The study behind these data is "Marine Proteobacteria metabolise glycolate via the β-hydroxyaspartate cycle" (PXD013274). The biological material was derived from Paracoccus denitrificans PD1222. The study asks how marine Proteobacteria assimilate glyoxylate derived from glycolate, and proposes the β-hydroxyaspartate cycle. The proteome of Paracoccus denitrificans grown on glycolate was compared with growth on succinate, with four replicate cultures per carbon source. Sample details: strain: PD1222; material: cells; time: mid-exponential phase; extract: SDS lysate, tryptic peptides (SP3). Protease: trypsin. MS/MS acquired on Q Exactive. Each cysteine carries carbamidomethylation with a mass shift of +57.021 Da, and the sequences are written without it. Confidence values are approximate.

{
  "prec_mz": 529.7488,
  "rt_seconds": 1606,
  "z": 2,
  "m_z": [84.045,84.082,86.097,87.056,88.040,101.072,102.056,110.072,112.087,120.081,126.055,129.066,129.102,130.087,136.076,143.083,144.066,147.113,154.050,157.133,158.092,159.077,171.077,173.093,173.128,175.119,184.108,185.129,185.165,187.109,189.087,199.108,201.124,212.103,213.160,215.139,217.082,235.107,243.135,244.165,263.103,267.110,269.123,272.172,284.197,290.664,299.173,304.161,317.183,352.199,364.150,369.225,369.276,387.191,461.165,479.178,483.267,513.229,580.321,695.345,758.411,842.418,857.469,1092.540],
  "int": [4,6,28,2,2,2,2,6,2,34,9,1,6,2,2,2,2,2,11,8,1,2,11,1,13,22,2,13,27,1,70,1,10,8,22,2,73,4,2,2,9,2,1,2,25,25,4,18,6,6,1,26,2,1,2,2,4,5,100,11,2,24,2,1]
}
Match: SEFDPNPPR (confidence 0.99)
Molecular formula: C46H67N13O16; Bond coverage: 7 of 8; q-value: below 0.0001; Protein: tRNA (guanine-N(7)-)-methyltransferase (trmB, A1B475); Protein positions: 2-10; Species: Paracoccus denitrificans; Neutral mass: 1057.483 Da; Order taken from the database: S1-E2
Explained peaks:
  84.05 immonium E-18
  87.06 immonium N
  88.04 immonium D
  102.06 immonium E
  112.09 immonium R-17
  120.08 immonium F
  158.09 y1-17
  175.12 y1
  184.11 internal-PN-28
  189.09 a2
  212.10 internal-PN
  217.08 b2
  235.11 internal-FD-28
  263.10 internal-FD
  272.17 y2
  290.66 y5(2+)
  352.20 y3-17
  364.15 b3
  369.23 y3
  461.17 b4-18
  479.18 b4
  483.27 y4
  580.32 y5
  695.35 y6
  842.42 y7